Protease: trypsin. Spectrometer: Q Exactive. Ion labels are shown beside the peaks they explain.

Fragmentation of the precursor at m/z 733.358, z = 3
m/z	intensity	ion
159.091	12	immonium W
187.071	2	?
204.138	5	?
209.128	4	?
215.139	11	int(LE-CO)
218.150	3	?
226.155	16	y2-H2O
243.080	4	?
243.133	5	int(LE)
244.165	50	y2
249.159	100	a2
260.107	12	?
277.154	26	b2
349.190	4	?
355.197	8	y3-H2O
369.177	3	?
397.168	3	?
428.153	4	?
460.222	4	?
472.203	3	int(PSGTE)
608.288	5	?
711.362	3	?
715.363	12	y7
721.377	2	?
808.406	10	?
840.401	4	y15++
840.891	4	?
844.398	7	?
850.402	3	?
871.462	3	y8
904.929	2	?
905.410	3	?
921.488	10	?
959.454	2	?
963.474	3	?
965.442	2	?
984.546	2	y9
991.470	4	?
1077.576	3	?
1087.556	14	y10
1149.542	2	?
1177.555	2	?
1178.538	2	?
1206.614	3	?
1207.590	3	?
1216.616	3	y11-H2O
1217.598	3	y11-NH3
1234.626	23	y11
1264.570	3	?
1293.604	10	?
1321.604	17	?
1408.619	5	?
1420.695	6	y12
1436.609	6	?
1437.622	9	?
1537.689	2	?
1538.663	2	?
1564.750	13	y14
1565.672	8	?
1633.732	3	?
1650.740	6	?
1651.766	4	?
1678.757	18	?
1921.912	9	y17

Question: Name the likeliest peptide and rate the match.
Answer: YILEDGSWFCLRPSGTEPK
Certainty: high
Likely interfering peptide: MQEGVLSLMQMAK (2+), giving y2 = 218.150 | b2 = 260.107 | y3 = 349.190 | y5 = 608.288 | y6 = 721.377 | y7 = 808.406 | y8 = 921.488 | y10 = 1077.576 | y11 = 1206.614